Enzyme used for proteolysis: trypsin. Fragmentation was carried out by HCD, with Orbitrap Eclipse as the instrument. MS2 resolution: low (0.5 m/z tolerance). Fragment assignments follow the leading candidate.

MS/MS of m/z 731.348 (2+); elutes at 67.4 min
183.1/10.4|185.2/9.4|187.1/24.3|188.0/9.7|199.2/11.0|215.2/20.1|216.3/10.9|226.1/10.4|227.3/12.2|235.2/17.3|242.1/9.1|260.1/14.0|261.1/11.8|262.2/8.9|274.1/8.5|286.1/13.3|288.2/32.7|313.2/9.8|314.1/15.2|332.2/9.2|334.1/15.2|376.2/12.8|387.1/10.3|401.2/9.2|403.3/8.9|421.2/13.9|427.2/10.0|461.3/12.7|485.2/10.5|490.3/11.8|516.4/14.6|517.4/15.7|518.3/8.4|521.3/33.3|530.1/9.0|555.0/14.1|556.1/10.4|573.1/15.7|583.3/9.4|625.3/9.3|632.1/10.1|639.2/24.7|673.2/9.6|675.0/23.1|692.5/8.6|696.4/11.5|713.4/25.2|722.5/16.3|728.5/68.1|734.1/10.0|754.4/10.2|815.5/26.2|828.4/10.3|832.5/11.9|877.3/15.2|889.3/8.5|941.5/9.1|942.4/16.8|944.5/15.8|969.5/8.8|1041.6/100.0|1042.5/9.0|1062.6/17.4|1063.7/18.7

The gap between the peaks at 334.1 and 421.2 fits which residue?
Observed difference: 87.1. Matching residue: serine (S). Residue mass: 87.0.

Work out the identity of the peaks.
288.2: y2 | 516.4: y4 | 728.5: y6 | 815.5: y7 | 944.5: y8 | 1041.6: y9 | 521.3: y9^2+ | 187.1: b2 | 334.1: b3 | 421.2: b4 | 490.3: a5 | 403.3: y3 or b4-H2O | 722.5: parent-H2O^2+ | 1042.5: y9 isotope

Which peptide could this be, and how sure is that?
ADFSPESPDLDLR, probability 0.99

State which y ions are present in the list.
y2, y4, y6, y7, y8 and y9.